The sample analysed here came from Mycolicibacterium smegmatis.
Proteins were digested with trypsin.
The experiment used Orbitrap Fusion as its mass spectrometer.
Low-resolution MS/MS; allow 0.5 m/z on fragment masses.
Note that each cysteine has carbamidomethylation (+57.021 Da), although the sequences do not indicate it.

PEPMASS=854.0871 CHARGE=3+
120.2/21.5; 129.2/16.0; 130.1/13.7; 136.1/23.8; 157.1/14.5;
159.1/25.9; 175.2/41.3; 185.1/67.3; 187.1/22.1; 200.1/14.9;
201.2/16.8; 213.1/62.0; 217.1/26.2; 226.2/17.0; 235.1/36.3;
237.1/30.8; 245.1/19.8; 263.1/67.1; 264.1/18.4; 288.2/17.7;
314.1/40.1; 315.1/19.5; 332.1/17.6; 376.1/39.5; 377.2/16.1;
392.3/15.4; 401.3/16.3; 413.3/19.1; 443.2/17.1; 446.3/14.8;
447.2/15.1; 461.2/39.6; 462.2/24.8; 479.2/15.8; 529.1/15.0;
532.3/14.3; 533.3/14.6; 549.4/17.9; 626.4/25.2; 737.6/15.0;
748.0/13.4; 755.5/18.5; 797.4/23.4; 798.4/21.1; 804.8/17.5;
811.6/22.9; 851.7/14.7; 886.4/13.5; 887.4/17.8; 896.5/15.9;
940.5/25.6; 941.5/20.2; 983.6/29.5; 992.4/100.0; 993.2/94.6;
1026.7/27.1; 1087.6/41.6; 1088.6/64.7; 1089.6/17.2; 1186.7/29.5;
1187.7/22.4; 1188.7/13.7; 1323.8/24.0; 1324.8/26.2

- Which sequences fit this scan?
  FDESVPDYVGQHVFEANPQIIR, very high

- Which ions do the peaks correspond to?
  992.4 y17++
263.1 b2
1087.6 y9
175.2 y1
461.2 b4-H2O
235.1 a2
1186.7 y10
940.5 y8
626.4 y5
1323.8 y11
136.1 imm. Y
811.6 y7
1187.7 y10 13C
245.1 b2-H2O
288.2 y2
804.8 y14++
201.2 y3++
401.3 y3
479.2 b4
392.3 b3
737.6 b13++
157.1 y1-H2O
886.4 y15++

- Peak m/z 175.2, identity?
  That's y1 at m/z 175.2, in other words the last residue (R), charge 1+.